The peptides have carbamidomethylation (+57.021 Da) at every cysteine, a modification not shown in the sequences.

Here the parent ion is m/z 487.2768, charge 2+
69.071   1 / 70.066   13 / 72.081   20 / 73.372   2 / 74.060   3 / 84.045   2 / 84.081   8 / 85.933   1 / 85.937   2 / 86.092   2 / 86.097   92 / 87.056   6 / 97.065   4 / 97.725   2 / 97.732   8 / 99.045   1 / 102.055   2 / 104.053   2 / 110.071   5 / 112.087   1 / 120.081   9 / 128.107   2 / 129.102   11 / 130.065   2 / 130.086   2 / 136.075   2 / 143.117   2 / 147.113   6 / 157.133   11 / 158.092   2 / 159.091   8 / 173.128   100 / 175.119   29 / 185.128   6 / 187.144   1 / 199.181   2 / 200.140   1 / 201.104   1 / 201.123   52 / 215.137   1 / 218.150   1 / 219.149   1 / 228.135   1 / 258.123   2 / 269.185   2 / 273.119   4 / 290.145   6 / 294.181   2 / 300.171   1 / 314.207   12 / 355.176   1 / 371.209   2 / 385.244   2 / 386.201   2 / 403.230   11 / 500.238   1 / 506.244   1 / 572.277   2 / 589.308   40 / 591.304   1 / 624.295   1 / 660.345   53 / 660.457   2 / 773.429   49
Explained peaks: 173.128: a2 | 86.097: immonium L/I | 660.345: y5 | 201.123: b2 | 773.429: y6 | 589.308: y4 | 175.119: y1 | 314.207: b3 | 403.230: y3 | 157.133: internal LA-CO | 159.091: immonium W | 290.145: y2 | 185.128: internal LA | 273.119: y2-NH3 | 258.123: internal AW | 386.201: y3-NH3 | 371.209: internal LAW | 158.092: y1-NH3 | 385.244: b4 | 572.277: y4-NH3 | 300.171: internal WL | 112.087: immonium R-NH3
Call: SLLAWLDR (confidence 99%)
Mods: none
Chemical formula: C45H72N12O12
Calculated monoisotopic mass: 972.5393 Da
Precursor error: -0.2 ppm
Bonds covered: 6 of 7
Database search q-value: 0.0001
From protein: Connector enhancer of kinase suppressor of ras 2 (Cnksr2, Q80YA9)
Stretches of unproven order: S1-L2

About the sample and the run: Source organism: Mus musculus. Recorded for this sample: material: whole brain; genotype: microglia-specific Grb2 knockout (Cx3cr1-Cre Grb2 fl/fl); health: hydrocephalus. The sample was digested using trypsin. Data were collected with HCD fragmentation on Q Exactive Plus.